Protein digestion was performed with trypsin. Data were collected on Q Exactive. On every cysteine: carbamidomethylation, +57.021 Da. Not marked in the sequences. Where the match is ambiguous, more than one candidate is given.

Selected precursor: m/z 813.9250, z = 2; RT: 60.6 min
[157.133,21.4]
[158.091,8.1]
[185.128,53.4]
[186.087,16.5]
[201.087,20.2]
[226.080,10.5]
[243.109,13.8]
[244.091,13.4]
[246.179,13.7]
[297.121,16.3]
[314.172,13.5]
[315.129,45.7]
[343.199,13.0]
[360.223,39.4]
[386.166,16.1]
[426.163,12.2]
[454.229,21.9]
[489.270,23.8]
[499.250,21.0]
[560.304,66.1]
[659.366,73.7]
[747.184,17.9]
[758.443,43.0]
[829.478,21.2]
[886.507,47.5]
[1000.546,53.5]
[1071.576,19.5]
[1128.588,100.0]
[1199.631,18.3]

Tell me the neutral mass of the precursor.
It comes to 1625.835 Da, via (m/z − 1.00728) × 2.

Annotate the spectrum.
{"a2": 157.13, "int. NA-CO": 158.09, "b2": 185.13, "int. NA": 186.09, "int. AE": 201.09, "int. EN-H2O": 226.08, "int. NAG": 243.11, "int. EN": 244.09, "y2": 246.18, "int. AEN-H2O": 297.12, "b3": 314.17, "int. AEN": 315.13, "y3-NH3": 343.20, "y3": 360.22, "int. AENA": 386.17, "y4": 489.27, "b5": 499.25, "y5": 560.30, "y6": 659.37, "y7": 758.44, "y8": 829.48, "y9": 886.51, "y10": 1000.55, "y11": 1071.58, "y12": 1128.59, "y13": 1199.63}

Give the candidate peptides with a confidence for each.
IAENAGANGAVVAENVK
Posterior probability: 99%
Could also be: none close

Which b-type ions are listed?
b2, b3 and b5.

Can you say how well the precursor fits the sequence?
The calculated m/z equals 813.9259; accordingly, the error equals -1.1 ppm.